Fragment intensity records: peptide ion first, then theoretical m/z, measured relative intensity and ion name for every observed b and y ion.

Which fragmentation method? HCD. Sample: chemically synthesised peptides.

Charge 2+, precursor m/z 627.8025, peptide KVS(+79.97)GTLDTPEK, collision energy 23
147.113,140 y1;
228.171,150 b2;
373.208,350 y3;
395.169,110 b3;
474.256,999 y4;
589.283,70 y5;
666.322,40 b6;
702.367,60 y6;
781.349,749 b7;
860.436,360 y8;
882.397,190 b8;
1027.434,210 y9;
1126.503,110 y10

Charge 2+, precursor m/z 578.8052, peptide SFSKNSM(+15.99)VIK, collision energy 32
147.113,999 y1;
235.108,829 b2;
260.197,559 y2;
322.140,150 b3;
359.265,110 y3;
399.676,230 b7^2;
418.239,240 y7^2;
449.210,80 b8^2;
450.235,40 b4;
461.755,969 y8^2;
506.301,50 y4;
535.289,370 y9^2;
564.278,160 b5;
593.333,230 y5;
651.310,60 b6;
707.376,759 y6;
798.345,270 b7;
835.471,280 y7;
897.413,320 b8;
922.503,859 y8;
1010.498,120 b9

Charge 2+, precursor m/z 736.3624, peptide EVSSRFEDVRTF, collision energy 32
166.086,60 y1;
267.134,60 y2;
522.303,999 y4;
559.283,30 b5;
603.299,120 b10^2;
637.330,50 y5;
653.823,50 b11^2;
671.841,110 y11^2;
766.373,40 y6;
835.394,70 b7;
913.441,50 y7;
950.421,939 b8;
1049.490,30 b9

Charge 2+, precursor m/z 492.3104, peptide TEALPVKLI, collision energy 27
132.102,77 y1;
231.098,768 b2;
245.186,55 y2;
285.205,55 y5^2;
302.135,999 b3;
341.747,11 y6^2;
373.281,230 y3;
415.219,121 b4;
426.763,11 b8^2;
472.349,22 y4;
569.402,977 y5;
611.340,33 b6;
682.486,165 y6;
739.435,22 b7;
753.523,417 y7;
852.519,88 b8;
882.566,22 y8

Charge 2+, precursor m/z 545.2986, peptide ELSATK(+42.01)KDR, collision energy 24
175.119,260 y1;
243.134,310 b2;
290.146,130 y2;
330.166,90 b3;
345.201,30 y5^2;
380.719,100 y6^2;
401.203,20 b4;
418.241,150 y3;
424.235,999 y7^2;
480.777,400 y8^2;
502.251,20 b5;
588.346,150 y4;
689.394,280 y5;
760.431,200 y6;
847.463,809 y7;
915.478,160 b8

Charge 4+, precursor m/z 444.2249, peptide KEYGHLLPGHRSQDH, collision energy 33
156.077,480 y1;
258.145,10 b2;
271.104,50 y2;
308.148,150 b5^2;
311.814,110 y8^3;
321.651,20 y5^2;
364.690,80 b6^2;
387.204,20 y10^3;
390.181,120 y6^2;
418.692,130 y7^2;
421.232,20 b7^2;
430.235,20 b11^3;
432.890,70 y11^3;
451.897,60 y12^3;
467.218,999 y8^2;
478.230,50 b4;
486.194,20 y4;
506.252,50 y13^3;
523.760,170 y9^2;
549.266,60 y14^3;
580.302,60 y10^2;
615.289,240 b5;
642.295,30 y5;
648.831,20 y11^2;
677.342,20 y12^2;
728.373,50 b6;
779.354,100 y6;
836.376,40 y7;
933.429,60 y8

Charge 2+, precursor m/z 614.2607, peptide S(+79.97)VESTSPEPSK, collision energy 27
147.113,80 y1;
234.145,30 y2;
267.074,130 b2;
331.198,470 y3;
396.117,120 b3;
460.240,20 y4;
481.227,60 y9^2;
483.149,30 b4;
557.293,789 y5;
644.325,480 y6;
745.373,420 y7;
832.405,999 y8;
961.447,669 y9

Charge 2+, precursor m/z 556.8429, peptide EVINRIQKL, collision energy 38
132.102,97 y1;
229.118,305 b2;
260.197,278 y2;
386.245,28 y6^2;
442.787,55 y7^2;
491.296,28 b8^2;
492.322,42 y8^2;
612.346,250 b5;
657.441,83 y5;
725.430,139 b6;
771.484,666 y6;
853.489,264 b7;
884.568,999 y7;
981.584,55 b8;
983.636,42 y8

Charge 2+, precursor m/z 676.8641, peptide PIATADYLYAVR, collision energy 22
175.119,60 y1;
211.144,539 b2;
274.187,40 y2;
282.181,340 b3;
345.224,70 y3;
383.229,180 b4;
454.266,120 b5;
508.288,140 y4;
569.293,110 b6;
571.796,20 y10^2;
621.372,100 y5;
628.338,30 y11^2;
732.356,40 b7;
784.435,140 y6;
845.440,60 b8;
899.462,290 y7;
970.499,280 y8;
1008.504,30 b9;
1071.547,370 y9;
1079.541,30 b10;
1142.584,999 y10;
1178.609,30 b11;
1255.668,70 y11

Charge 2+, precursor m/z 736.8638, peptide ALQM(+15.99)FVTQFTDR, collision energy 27
175.119,150 y1;
185.128,180 b2;
290.146,80 y2;
313.187,320 b3;
391.194,180 y3;
460.222,230 b4;
507.256,20 y8^2;
538.262,360 y4;
580.774,30 y9^2;
607.291,150 b5;
644.803,300 y10^2;
666.321,230 y5;
701.345,40 y11^2;
706.359,120 b6;
767.368,999 y6;
807.407,30 b7;
866.437,579 y7;
1013.505,569 y8;
1082.534,30 b9;
1160.541,410 y9;
1288.599,100 y10

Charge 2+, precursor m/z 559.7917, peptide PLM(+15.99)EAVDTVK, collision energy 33
147.113,719 y1;
211.144,999 b2;
246.181,190 y2;
347.229,420 y3;
358.180,519 b3;
454.723,150 y8^2;
462.256,310 y4;
487.222,180 b4;
511.265,250 y9^2;
558.259,290 b5;
561.324,240 y5;
632.361,410 y6;
657.328,160 b6;
761.404,669 y7;
772.355,170 b7;
873.402,80 b8;
908.439,879 y8;
1021.523,330 y9

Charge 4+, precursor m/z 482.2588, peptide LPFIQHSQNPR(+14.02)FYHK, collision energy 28
147.113,140 y1;
211.144,100 b2;
284.172,30 y2;
358.213,110 b3;
443.227,20 y10^3;
476.256,20 b8^2;
485.913,30 y11^3;
488.262,20 y7^2;
523.608,140 y12^3;
552.291,70 y8^2;
572.630,529 y13^3;
595.807,310 y9^2;
604.981,999 y14^3;
664.336,450 y10^2;
728.366,240 y11^2;
784.908,220 y12^2;
858.442,70 y13^2;
1190.607,20 y9